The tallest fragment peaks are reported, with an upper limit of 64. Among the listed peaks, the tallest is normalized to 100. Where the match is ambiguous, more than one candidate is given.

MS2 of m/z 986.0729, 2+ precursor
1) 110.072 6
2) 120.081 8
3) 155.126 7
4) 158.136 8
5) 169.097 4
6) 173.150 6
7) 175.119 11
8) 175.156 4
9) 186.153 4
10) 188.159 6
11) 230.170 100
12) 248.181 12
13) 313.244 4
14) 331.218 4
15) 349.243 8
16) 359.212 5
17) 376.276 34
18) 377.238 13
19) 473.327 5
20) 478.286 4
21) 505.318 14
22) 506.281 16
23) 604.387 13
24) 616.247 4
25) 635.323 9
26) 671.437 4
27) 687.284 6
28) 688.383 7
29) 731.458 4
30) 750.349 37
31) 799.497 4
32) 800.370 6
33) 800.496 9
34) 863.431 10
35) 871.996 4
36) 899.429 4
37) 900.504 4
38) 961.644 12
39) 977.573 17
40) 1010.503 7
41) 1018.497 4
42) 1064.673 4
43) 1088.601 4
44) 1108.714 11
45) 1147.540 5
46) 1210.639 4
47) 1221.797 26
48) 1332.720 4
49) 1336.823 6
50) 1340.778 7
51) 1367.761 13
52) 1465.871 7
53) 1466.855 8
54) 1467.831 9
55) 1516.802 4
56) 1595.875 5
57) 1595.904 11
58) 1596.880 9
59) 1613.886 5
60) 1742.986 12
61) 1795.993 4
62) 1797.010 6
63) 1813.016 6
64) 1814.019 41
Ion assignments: y1 (376.28), y2 (505.32), y3 (604.39), y4 (961.64), y5 (1108.71), y6 (1221.80), y7 (1336.82), y8 (1465.87), b1 (377.24), b2 (506.28), b3 (635.32), b4 (750.35), b5 (863.43), b6 (1010.50), b7 (1367.76), b9 (1595.88), a1 (349.24), a2 (478.29), imm. F (120.08), tag ion (230.17), b9 isotope (1596.88)
Matches:
  (tmt)-FEEDLFK(tmt)VEK(tmt) - secure, 99%
Mods: a TMT 6/10/11-plex tag on the N-terminus, a TMT 6/10/11-plex tag on K7 and a TMT 6/10/11-plex tag on K10
Chemical formula: C84[13C]12H150N15[15N]3O25
Precursor mass error: -1.0 ppm
Cleavages seen: 9 of 9
Measured neutral mass: 1970.131 Da
Residues the ladder does not order: none

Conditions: The sample is from Staphylococcus aureus. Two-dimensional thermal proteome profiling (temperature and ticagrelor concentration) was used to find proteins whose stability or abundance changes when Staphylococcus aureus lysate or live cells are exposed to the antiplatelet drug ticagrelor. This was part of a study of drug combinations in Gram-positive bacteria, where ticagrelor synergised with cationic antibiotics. Sample details: tmt mix: ticagrelor doses and temperatures (2D thermal proteome profiling). The peptides come from proteins digested with trypsin. Data acquired on Q Exactive.